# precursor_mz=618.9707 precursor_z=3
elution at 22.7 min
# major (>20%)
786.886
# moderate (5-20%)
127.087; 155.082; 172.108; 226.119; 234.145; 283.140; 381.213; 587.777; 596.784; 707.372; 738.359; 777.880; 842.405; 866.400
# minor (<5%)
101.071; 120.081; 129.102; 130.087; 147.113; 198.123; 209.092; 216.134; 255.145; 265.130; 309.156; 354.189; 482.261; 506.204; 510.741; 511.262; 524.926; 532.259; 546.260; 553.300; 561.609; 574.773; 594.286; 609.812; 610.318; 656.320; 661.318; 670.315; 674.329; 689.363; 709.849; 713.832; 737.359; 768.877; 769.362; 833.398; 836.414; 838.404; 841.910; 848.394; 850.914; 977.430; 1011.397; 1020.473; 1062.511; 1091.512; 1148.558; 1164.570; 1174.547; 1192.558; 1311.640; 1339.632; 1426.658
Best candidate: GPQPGAERPEEPGATFSK, probability 0.99
Mods: none | Monoisotopic mass: 1853.8908 Da | Precursor mass error: -0.3 ppm | Explained intensity: 74% | Bonds covered: 15 of 17 | Neutral mass: 1853.890 Da
What each peak is:
- 101.071: immonium Q
- 120.081: immonium F
- 127.087: a2
- 129.102: y1-H2O
- 130.087: y1-NH3
- 147.113: y1
- 155.082: b2
- 198.123: PQ-CO internal
- 216.134: y2-H2O
- 226.119: PQ internal
- 234.145: y2
- 255.145: a3
- 265.130: b3-H2O
- 283.140: b3
- 354.189: y7++
- 381.213: y3
- 482.261: y4
- 511.262: PGAER internal
- 524.926: y15+++
- 553.300: y5
- 574.773: b11++
- 609.812: y11++
- 610.318: y6
- 674.329: y12++
- 689.363: y7-H2O
- 707.372: y7
- 709.849: y13++
- 738.359: y14++
- 777.880: y15-H2O++
- 786.886: y15++
- 836.414: y8
- 841.910: y16-H2O++
- 842.405: y16-NH3++
- 850.914: y16++
- 1062.511: y10

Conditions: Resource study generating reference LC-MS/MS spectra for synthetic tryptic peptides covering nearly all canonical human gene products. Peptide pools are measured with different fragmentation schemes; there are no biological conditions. Recorded for this sample: run type: standard. The spectra were recorded with HCD fragmentation. These are synthetic peptides, not a digest.